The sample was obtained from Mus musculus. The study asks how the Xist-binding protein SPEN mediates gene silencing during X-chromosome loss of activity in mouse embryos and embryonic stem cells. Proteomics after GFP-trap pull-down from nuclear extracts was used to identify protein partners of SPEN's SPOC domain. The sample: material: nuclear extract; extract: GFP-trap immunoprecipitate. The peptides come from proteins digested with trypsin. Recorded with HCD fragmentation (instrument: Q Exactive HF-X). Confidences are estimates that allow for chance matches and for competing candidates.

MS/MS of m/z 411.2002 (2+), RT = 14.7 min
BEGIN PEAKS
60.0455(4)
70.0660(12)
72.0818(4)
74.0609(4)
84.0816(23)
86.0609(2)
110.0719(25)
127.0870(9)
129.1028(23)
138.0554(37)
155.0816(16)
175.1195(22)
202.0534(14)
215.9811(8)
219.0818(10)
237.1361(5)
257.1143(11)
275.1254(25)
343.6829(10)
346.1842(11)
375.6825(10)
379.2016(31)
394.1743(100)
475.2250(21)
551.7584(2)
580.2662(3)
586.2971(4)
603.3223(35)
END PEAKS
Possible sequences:
1. AM(ox)KENGR (99%)
Calculated mass: 820.3861 Da; Bonds covered: 5 of 6; Neutral mass: 820.386 Da; Order not fixed by the main ion series: N5-G6
Interpreted peaks: 175.1195: y1 +R; 346.1842: y3 +NG; 475.2250: y4 +E; 603.3223: y5 +K; 375.6825: y6^2+ +M(ox); 219.0818: b2 +AM(ox); 586.2971: y5-17; 343.6829: y6-64^2+; 155.0816: b2-64; 379.2016: precursor-64^2+; 84.0816: Imm-K-17